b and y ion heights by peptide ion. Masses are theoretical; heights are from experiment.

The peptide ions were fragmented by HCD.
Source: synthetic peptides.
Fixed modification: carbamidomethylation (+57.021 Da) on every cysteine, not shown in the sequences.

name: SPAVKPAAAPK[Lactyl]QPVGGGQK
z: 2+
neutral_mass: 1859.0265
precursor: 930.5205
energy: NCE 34
msms:
  - [147.113, 1, "y1"]
  - [185.092, 18, "b2"]
  - [256.129, 100, "b3"]
  - [275.171, 2, "y2"]
  - [332.193, 3, "y3"]
  - [355.198, 38, "b4"]
  - [389.214, 4, "y4"]
  - [446.236, 17, "y5"]
  - [483.293, 4, "b5"]
  - [534.296, 2, "y10²⁺"]
  - [545.304, 2, "y6"]
  - [580.345, 3, "b6"]
  - [642.357, 53, "y7"]
  - [722.420, 3, "b8"]
  - [770.416, 5, "y8"]
  - [793.457, 7, "b9"]
  - [970.532, 2, "y9"]
  - [1067.584, 40, "y10"]
  - [1090.625, 2, "b11"]
  - [1138.621, 14, "y11"]
  - [1209.659, 8, "y12"]
  - [1218.684, 5, "b12"]
  - [1280.696, 5, "y13"]
  - [1377.749, 65, "y14"]
  - [1505.844, 8, "y15"]

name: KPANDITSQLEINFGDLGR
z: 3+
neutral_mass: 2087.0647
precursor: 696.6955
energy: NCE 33
msms:
  - [175.119, 10, "y1"]
  - [226.155, 2, "b2"]
  - [232.140, 9, "y2"]
  - [263.635, 1, "b5²⁺"]
  - [297.192, 2, "b3"]
  - [320.177, 2, "b6²⁺"]
  - [332.674, 2, "y6²⁺"]
  - [345.224, 53, "y3"]
  - [370.701, 9, "b7²⁺"]
  - [389.696, 1, "y7²⁺"]
  - [411.235, 1, "b4"]
  - [414.217, 1, "b8²⁺"]
  - [446.238, 1, "y8²⁺"]
  - [460.251, 8, "y4"]
  - [478.246, 5, "b9²⁺"]
  - [517.273, 58, "y5"]
  - [526.262, 12, "b5"]
  - [534.788, 6, "b10²⁺"]
  - [599.309, 3, "b11²⁺"]
  - [639.346, 23, "b6"]
  - [664.341, 49, "y6"]
  - [740.394, 22, "b7"]
  - [778.384, 100, "y7"]
  - [786.407, 1, "b14²⁺"]
  - [827.426, 12, "b8"]
  - [891.468, 63, "y8"]
  - [955.484, 62, "b9"]
  - [957.484, 7, "b18²⁺"]
  - [1020.511, 44, "y9"]
  - [1068.568, 17, "b10"]
  - [1133.595, 17, "y10"]
  - [1197.611, 33, "b11"]
  - [1261.654, 1, "y11"]
  - [1310.695, 3, "b12"]
  - [1424.738, 1, "b13"]

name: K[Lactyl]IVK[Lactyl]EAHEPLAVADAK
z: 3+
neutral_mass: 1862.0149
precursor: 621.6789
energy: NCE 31
msms:
  - [147.113, 32, "y1"]
  - [218.150, 77, "y2"]
  - [252.145, 2, "y5²⁺"]
  - [307.200, 1, "b4²⁺"]
  - [314.207, 38, "b2"]
  - [333.177, 14, "y3"]
  - [392.732, 5, "y8²⁺"]
  - [404.214, 18, "y4"]
  - [413.276, 24, "b3"]
  - [475.769, 7, "b7²⁺"]
  - [503.282, 8, "y5"]
  - [525.783, 8, "y10²⁺"]
  - [540.290, 28, "b8²⁺"]
  - [561.301, 14, "y11²⁺"]
  - [574.320, 8, "y6"]
  - [588.817, 3, "b9²⁺"]
  - [613.392, 4, "b4"]
  - [625.822, 14, "y12²⁺"]
  - [645.359, 9, "b10²⁺"]
  - [680.877, 5, "b11²⁺"]
  - [687.404, 5, "y7"]
  - [725.880, 37, "y13²⁺"]
  - [730.411, 2, "b12²⁺"]
  - [742.435, 4, "b5"]
  - [775.415, 100, "y14²⁺"]
  - [784.456, 42, "y8"]
  - [813.472, 3, "b6"]
  - [823.443, 2, "b14²⁺"]
  - [831.957, 12, "y15²⁺"]
  - [913.499, 10, "y9"]
  - [950.531, 4, "b7"]
  - [1050.558, 4, "y10"]
  - [1079.573, 3, "b8"]
  - [1121.595, 3, "y11"]
  - [1250.638, 9, "y12"]
  - [1289.710, 1, "b10"]
  - [1360.747, 3, "b11"]

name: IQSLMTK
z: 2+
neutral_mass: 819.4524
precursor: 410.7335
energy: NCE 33
msms:
  - [147.113, 100, "y1"]
  - [248.160, 99, "y2"]
  - [379.201, 70, "y3"]
  - [492.285, 43, "y4"]
  - [579.317, 55, "y5"]
  - [707.376, 43, "y6"]

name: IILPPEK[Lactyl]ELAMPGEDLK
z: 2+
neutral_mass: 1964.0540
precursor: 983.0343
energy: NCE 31
msms:
  - [147.113, 17, "y1"]
  - [227.175, 54, "b2"]
  - [260.197, 26, "y2"]
  - [340.259, 5, "b3"]
  - [375.224, 6, "y3"]
  - [437.312, 1, "b4"]
  - [561.288, 4, "y5"]
  - [651.834, 1, "y11²⁺"]
  - [658.341, 33, "y6"]
  - [663.408, 1, "b6"]
  - [731.405, 1, "b13²⁺"]
  - [764.882, 13, "y13²⁺"]
  - [789.381, 13, "y7"]
  - [813.408, 100, "y14²⁺"]
  - [860.418, 12, "y8"]
  - [863.524, 1, "b7"]
  - [869.950, 1, "y15²⁺"]
  - [926.492, 1, "y16²⁺"]
  - [973.502, 3, "y9"]
  - [992.566, 1, "b8"]
  - [1102.545, 2, "y10"]
  - [1105.650, 1, "b9"]
  - [1176.688, 1, "b10"]
  - [1302.661, 5, "y11"]
  - [1431.704, 6, "y12"]
  - [1528.756, 6, "y13"]
  - [1625.809, 11, "y14"]
  - [1738.893, 1, "y15"]